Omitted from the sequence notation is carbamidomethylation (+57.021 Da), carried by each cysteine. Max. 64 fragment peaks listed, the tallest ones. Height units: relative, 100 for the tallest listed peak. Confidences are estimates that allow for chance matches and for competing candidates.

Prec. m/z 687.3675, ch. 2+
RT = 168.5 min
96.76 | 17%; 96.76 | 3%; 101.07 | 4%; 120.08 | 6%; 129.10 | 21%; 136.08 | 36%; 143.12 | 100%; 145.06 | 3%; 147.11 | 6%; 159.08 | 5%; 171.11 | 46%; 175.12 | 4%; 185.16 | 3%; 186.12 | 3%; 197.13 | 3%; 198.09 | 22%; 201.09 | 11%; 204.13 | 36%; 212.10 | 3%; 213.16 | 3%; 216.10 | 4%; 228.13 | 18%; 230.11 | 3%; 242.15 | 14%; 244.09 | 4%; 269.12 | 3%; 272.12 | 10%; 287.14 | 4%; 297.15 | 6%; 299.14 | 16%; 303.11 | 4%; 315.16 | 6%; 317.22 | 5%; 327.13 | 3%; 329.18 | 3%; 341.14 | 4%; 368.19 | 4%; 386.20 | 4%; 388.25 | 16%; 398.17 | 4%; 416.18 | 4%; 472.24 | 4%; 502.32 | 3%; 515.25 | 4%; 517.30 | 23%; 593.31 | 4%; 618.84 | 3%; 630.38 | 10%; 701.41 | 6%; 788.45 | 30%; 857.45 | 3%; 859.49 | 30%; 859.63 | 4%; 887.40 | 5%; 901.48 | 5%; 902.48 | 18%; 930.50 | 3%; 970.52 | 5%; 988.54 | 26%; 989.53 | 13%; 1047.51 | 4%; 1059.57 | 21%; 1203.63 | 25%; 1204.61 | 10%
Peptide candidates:
1. AVGSAEASAIEAIGK, probability 99%
Elemental formula: C58H100N16O22
Precursor error: +0.5 ppm
Share of listed intensity explained: 72%
Bonds covered: 13 of 14
Measured neutral mass: 1372.720 Da
Order taken from the database: A1-V2
Matched peaks:
mz,ion
143.12,a2
171.11,b2
204.13,y2
859.49,y9
788.45,y8
988.54,y10
1203.63,y13
517.30,y5
198.09,internal GSA-H2O
129.10,y1-H2O
1059.57,y11
228.13,b3
388.25,y4
242.15,internal AIG
201.09,internal AE
272.12,internal AEA
630.38,y6
315.16,b4
297.15,b4-H2O
701.41,y7
147.11,y1
317.22,y3
159.08,internal SA
970.52,y10-H2O
386.20,b5
368.19,b5-H2O
515.25,b6
593.31,y13-H2O^2
216.10,internal GSA
230.11,internal ASA
212.10,internal ASA-H2O
145.06,internal GS
857.45,b10
186.12,y2-H2O

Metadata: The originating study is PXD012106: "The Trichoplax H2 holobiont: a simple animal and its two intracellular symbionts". The sample was sourced from Trichoplax sp. H2. Experimental condition: material: whole animals. Protease for the digest: trypsin. Instrument: Q Exactive; fragmentation: HCD.